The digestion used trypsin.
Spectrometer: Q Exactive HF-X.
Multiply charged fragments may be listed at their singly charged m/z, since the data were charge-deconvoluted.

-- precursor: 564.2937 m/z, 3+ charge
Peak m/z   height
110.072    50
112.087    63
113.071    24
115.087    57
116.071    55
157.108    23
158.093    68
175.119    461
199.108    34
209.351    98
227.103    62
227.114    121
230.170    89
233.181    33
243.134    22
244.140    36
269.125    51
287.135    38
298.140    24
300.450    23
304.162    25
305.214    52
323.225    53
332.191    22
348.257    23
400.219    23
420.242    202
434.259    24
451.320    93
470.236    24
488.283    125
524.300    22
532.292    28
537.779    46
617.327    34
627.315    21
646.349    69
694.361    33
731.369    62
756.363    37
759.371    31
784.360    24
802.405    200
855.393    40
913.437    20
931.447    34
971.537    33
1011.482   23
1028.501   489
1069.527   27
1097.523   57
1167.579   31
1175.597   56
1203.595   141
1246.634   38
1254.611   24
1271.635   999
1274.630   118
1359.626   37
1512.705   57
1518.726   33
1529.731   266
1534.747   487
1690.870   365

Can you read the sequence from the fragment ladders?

From precursor m/z 564.2937 and charge 3+, the neutral mass comes to 1689.859 Da.

y series, read from the C-terminus, starting from water plus a proton (19.018):
y1 175.119: +156.101 = R
y2 304.162: +129.043 = E
y4 488.283: +184.121 = a gap (could be A + L/I, in either order)
y5 617.327: +129.044 = E
y6 731.369: +114.042 = N
y7 802.405: +71.036 = A
y8 931.447: +129.042 = E
y9 1028.501: +97.054 = P
y11 1271.635: +243.134 = a gap (could be R + S, in either order)
What remains between the final y ion and the whole peptide (MH+)? 419.23 = a gap consistent with D, after taking off the terminal +304.21

b series, read from the N-terminus, beginning at a proton (1.007):
b1 420.242: +419.235 = a gap consistent with D, after taking off the terminal +304.21
b? 1203.595: +783.353 = residues not identified by this step
b? 1274.630: +71.035 = A
Last b -> MH+ - H2O (whole peptide): 398.23 = residues not identified by this step

Given the precursor mass, the b ion at 1274.630 and the y ion at 304.162 break bonds that are 113.08 apart: L/I

These steps get as far as <419.235><243.134>PEANEALER, leaving the gaps open. Read L as L or I.

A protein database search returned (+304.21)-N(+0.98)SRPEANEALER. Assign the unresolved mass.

419.235: (+304.21)-N(+0.98), 419.234 by calculation
243.134: SR, 243.133 by calculation
The whole peptide comes to 1689.861 Da, against 1689.859 measured.

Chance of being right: 0.99
Peak identities: y11 at 1271.635, y9 at 1028.501, y1 at 175.119, precursor at 1690.870, b1 at 420.242, y7 at 802.405, b8 at 1203.595, y4 at 488.283, b9 at 1274.630, b3-NH3 at 646.349, y1-NH3 at 158.093, R-NH3 immonium at 112.087, internal PE at 227.103, y6 at 731.369, a8 at 1175.597, whole tag at 305.214, b7²⁺ at 537.779, a9 at 1246.634, y2-NH3 at 287.135, internal SR at 244.140, y5 at 617.327, y8 at 931.447, internal PE-CO at 199.108, b10²⁺ at 694.361, y10-NH3 at 1167.579, y2 at 304.162, y11-NH3 at 1254.611, internal PEA at 298.140, internal SRPE at 470.236, y9-NH3 at 1011.482, y3-NH3 at 400.219, y1-H2O at 157.108, b3²⁺ at 332.191, internal LE at 243.134, y11-H2O²⁺ at 627.315, y8-H2O at 913.437